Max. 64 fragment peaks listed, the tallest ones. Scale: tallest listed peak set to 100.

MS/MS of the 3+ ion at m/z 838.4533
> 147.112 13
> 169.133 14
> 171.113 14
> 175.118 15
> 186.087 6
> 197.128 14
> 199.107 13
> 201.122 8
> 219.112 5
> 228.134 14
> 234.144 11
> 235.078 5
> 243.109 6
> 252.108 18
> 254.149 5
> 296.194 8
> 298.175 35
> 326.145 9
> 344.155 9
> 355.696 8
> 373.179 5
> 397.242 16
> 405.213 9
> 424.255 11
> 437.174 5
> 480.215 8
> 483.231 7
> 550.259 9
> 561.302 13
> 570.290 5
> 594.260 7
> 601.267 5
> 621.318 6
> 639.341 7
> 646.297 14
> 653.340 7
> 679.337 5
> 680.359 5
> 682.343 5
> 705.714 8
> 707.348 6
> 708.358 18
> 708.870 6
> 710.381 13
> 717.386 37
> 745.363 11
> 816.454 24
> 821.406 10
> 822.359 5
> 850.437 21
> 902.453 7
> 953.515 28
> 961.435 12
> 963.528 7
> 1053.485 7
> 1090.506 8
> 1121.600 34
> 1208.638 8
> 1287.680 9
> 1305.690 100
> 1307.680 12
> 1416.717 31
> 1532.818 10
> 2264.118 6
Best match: TPVVQNAASIVQPSPAHVGQQGLSK (confidence 0.99)
Formula: C109H181N33O35
Explained intensity: 66%
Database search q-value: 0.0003
Precursor neutral mass: 2512.338 Da
Assigned peaks: 147.112 [y1] | 169.133 [int. PV-28] | 171.113 [a2] | 186.087 [int. NA] | 197.128 [int. PV] | 199.107 [b2] | 201.122 [int. SI] | 228.134 [int. VQ] | 234.144 [y2] | 243.109 [int. QN] | 296.194 [int. PVV] | 298.175 [b3] | 344.155 [int. NAAS] | 397.242 [b4] | 424.255 [int. PVVQ] | 561.302 [y11^2] | 639.341 [b6] | 653.340 [y13^2] | 708.870 [y14-17^2] | 710.381 [b7] | 717.386 [y7] | 816.454 [y8] | 850.437 [b9-18] | 953.515 [y9] | 963.528 [b10-18] | 1121.600 [y11] | 1208.638 [y12] | 1305.690 [y13] | 1416.717 [y14-17] | 1532.818 [y15]

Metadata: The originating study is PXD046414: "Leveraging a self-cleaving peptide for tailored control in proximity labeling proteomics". The origin of the sample is Homo sapiens. Experimental condition: material: cells; extract: streptavidin pull-down of biotinylated proteins. Enzymatic digestion was performed using trypsin. The instrument in this experiment was Q Exactive HF. Note that fragments of known charge are reported as if singly charged.